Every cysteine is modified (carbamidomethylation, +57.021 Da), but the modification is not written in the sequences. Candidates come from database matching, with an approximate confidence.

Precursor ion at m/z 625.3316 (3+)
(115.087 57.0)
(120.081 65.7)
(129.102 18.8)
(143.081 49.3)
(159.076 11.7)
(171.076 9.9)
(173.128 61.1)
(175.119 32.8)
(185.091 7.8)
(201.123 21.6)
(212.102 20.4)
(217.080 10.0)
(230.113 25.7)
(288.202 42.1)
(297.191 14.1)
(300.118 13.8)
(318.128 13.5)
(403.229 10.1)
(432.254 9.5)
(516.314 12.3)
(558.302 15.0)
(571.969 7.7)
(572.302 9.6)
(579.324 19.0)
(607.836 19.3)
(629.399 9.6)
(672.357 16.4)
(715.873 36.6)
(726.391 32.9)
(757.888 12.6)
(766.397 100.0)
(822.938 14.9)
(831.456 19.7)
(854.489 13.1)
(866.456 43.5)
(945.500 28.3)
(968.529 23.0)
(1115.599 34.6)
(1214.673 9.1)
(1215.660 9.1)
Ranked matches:
- AASITSEVFNKFFKER - 0.99
Molecular formula: C86H132N22O25; Calculated monoisotopic mass: 1872.9734 Da; Precursor error: -0.2 ppm; Explained intensity: 80%; Source protein: FACT complex subunit SPT16 (SUPT16H, Q9Y5B9); Location: 186-201; Species: Homo sapiens; Order taken from the database: K14-E15
Annotated peaks: 115.087 a2; 120.081 immonium F; 143.081 b2; 159.076 int. AS; 173.128 int. SI-CO; 175.119 y1; 201.123 int. SI; 212.102 b3-H2O; 217.080 int. SE; 230.113 b3; 300.118 int. TSE-H2O; 318.128 int. TSE; 432.254 y3; 558.302 y8++; 579.324 y4; 607.836 y9++; 672.357 y10++; 715.873 y11++; 726.391 y5; 757.888 y12-NH3++; 766.397 y12++; 822.938 y13++; 854.489 y6; 866.456 y14++; 968.529 y7; 1115.599 y8; 1214.673 y9

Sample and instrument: Source organism: Homo sapiens. Cleavage enzyme: trypsin. The spectra come from Orbitrap Exploris 240, and fragmentation was by HCD.